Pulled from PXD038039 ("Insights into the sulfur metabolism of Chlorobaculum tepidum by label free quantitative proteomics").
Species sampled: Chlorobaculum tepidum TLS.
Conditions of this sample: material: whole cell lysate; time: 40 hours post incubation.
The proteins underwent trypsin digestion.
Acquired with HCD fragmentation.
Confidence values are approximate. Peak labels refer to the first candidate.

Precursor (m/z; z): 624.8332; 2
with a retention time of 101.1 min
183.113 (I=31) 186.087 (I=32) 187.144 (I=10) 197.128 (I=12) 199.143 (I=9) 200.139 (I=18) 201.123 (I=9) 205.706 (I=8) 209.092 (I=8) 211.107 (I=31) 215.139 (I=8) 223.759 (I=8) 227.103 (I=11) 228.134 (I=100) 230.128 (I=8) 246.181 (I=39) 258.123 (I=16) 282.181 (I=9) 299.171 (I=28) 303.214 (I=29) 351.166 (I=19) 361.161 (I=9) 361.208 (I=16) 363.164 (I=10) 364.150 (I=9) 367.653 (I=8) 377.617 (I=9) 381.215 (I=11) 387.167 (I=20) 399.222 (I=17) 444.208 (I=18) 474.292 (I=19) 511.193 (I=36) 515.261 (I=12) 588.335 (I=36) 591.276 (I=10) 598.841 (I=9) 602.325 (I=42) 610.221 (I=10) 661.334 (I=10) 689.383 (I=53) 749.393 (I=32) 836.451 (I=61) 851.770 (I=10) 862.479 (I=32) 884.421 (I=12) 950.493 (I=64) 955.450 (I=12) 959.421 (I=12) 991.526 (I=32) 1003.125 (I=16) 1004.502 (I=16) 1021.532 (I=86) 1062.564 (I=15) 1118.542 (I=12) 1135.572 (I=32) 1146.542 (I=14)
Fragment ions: NA internal = 186.087; a(2) = 200.139; b(2)-NH3 = 211.107; b(2) = 228.134; y(2) = 246.181; b(3) = 299.171; y(3) = 361.208; NFT internal = 363.164; TNLD internal = 444.208; y(4) = 474.292; y(5) = 588.335; b(6) = 661.334; y(6) = 689.383; y(7) = 836.451; y(8) = 950.493; y(9)-NH3 = 1004.502; y(9) = 1021.532; y(10)-NH3 = 1118.542; y(10) = 1135.572
Best match: INANFTNLDVK
Certainty: confident, 99%
Alternative assignments: nothing close
Elemental formula: C55H89N15O18; Source protein: non-specific serine/threonine protein kinase (CT1526, Q8KC98); Protein's organism: Chlorobaculum tepidum; Measured neutral mass: 1247.652 Da